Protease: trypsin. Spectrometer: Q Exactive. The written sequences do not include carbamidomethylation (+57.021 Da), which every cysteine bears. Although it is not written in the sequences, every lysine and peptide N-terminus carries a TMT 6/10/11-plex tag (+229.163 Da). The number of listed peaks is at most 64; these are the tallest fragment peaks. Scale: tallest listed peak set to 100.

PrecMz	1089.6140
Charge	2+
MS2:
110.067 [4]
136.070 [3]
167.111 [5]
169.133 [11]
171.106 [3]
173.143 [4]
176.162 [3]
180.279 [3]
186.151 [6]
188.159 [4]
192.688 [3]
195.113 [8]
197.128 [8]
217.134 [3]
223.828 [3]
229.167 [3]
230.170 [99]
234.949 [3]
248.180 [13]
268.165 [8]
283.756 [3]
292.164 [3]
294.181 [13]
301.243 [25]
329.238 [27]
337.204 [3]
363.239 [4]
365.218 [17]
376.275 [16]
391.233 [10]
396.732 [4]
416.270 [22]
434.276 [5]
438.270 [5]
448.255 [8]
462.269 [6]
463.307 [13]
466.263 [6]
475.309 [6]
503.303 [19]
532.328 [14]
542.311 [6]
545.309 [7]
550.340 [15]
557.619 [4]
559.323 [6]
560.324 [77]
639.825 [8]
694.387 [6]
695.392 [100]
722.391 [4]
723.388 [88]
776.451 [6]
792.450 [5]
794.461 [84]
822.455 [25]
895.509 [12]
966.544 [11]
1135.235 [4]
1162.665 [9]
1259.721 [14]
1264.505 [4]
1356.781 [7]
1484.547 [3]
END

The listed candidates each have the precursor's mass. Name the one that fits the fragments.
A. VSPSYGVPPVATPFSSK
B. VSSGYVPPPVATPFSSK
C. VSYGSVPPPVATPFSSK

VSSGYVPPPVATPFSSK, choice B. The b and y ions that match come to 10 for A, 15 for B and 13 for C.

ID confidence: firm, 99%
Peak assignments:
695.392: a(5)
230.170: tag ion
723.388: b(5)
794.461: y(5)
560.324: b(4)
329.238: b(1)
822.455: b(6)
301.243: a(1)
416.270: b(2)
503.303: b(3)
365.218: internal-PPVA
376.275: y(1)
550.340: y(3)
1259.721: y(10)
532.328: y(3)-H2O
463.307: y(2)
294.181: internal-VPP
895.509: y(6)
169.133: internal-VP-CO
966.544: y(7)
391.233: internal-VPPP
1162.665: y(9)
268.165: internal-PVA
197.128: internal-VP
195.113: internal-PP
1356.781: y(11)
542.311: b(4)-H2O
776.451: y(5)-H2O
466.263: internal-PPVAT
475.309: a(3)
462.269: internal-PPPVA
292.164: internal-PPP